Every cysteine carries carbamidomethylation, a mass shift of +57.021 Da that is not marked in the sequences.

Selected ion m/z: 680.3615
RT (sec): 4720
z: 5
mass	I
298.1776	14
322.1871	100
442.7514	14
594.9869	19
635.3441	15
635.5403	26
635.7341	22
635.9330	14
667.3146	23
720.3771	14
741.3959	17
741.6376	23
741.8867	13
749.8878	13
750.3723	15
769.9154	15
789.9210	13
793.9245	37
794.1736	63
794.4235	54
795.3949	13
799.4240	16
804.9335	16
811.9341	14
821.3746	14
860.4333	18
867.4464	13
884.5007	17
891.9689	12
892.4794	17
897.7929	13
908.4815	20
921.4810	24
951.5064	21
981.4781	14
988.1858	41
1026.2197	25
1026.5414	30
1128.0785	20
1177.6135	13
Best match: GPAPLSLALSHVEEVDGKVIFKEWKETDFR (90%)
Modifications: none
Molecular formula: C156H241N39O46
Theoretical neutral mass: 3396.7718 Da
Matched intensity: 48%
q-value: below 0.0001
From protein: plastoquinol--plastocyanin reductase (PETC, D7FL45)
Precursor neutral mass: 3396.771 Da
Order not shown by the fragments: G1-A3, P4-L5, S6-L7, L9-H11, E13-D16, G17-K18, I20-E23, E26-D28, F29-R30
Peak assignments: 298.1776 internal-PLS, 322.1871 y2, 594.9869 y14 3+, 635.3441 y27 5+, 635.5403 y27 5+ isotope, 667.3146 y5, 741.8867 b15-H2O 2+, 749.8878 y11 2+, 795.3949 y6, 799.4240 y12 2+, 891.9689 y14 2+, 892.4794 b18-NH3 2+, 897.7929 y22 3+, 921.4810 y23 3+, 981.4781 y7, 988.1858 y25 3+, 1026.2197 b28 3+, 1128.0785 y18 2+, 1177.6135 y19 2+

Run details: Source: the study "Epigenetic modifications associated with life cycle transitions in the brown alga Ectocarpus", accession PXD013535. Species sampled: Ectocarpus siliculosus. The sample: strain: Ec32; material: histones from isolated nuclei; extract: acid-extracted histones, SDS-PAGE gel band, protease digest. Proteolysis was carried out with trypsin. For these measurements the instrument was Q Exactive HF-X and fragmentation was done by HCD.